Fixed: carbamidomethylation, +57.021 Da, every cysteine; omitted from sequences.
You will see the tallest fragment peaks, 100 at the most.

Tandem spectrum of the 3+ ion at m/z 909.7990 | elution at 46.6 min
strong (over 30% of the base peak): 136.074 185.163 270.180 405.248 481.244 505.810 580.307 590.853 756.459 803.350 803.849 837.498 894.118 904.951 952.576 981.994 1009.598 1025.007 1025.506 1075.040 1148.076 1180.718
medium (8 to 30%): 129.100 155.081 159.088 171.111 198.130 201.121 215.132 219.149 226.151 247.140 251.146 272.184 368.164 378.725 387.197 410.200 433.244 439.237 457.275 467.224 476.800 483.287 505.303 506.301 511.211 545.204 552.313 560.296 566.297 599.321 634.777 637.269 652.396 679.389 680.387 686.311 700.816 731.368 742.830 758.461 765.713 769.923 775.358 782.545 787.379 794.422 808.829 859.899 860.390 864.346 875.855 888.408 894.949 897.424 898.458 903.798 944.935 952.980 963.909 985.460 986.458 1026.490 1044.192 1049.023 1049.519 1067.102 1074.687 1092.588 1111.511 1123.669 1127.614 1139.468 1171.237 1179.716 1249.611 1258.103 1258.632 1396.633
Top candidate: IVGYFVSGCDPSIMGIGPVPAISGALK + a sodium ion in place of a proton (+21.982 Da) (site open)
Certainty: low, 40%
Lower-ranked matches: n/a
Neutral mass: 2726.375 Da
Ion assignments:
  136.074 imm(Y)
  185.163 a2
  270.180 b3
  405.248 a4
  433.244 b4
  457.275 y5-H2O
  476.800 y10++
  505.303 y11++
  552.313 a5
  580.307 b5
  599.321 int PSIMGI
  679.389 b6
  756.459 y8
  903.798 parent-H2O+++
  952.576 y10
  952.980 y19++
  1009.598 y11
  1025.007 y21++
  1025.506 y21++ isotope
  1148.076 y23++
  1179.716 y13
  1249.611 y25-NH3++
  1258.103 y25++

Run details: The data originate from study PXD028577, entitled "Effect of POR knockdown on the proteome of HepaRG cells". This sample is of Homo sapiens origin. Conditions of this sample: strain: HepaRG; material: differentiated HepaRG cells; genotype: vector control. The protease used was trypsin. Note that the instrument was 6550 iFunnel Q-TOF LC/MS.